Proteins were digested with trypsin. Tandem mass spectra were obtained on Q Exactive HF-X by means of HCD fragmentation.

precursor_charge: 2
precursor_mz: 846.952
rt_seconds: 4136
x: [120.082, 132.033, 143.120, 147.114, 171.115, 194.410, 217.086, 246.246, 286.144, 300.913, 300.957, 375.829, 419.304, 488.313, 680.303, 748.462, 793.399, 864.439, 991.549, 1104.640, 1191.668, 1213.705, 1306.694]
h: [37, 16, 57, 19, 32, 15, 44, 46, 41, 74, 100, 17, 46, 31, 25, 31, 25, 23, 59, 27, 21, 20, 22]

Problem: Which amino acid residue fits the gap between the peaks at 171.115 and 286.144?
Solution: Measured gap 115.029 versus residue mass 115.027: a match to aspartate (D).

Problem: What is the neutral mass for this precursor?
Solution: The value is 1691.889 Da, the product of (m/z − 1.00728) and 2.

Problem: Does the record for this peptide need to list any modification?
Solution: Negative.

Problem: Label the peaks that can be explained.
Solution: 147.114 = y1 | 488.313 = y4 | 748.462 = y6 | 991.549 = y8 | 1104.640 = y9 | 1191.668 = y10 | 1306.694 = y11 | 171.115 = b2 | 286.144 = b3 | 143.120 = a2 | 217.086 = int DT | 120.082 = imm F

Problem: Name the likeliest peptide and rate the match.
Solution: GLDTDSIDQFIDLLK (0.99)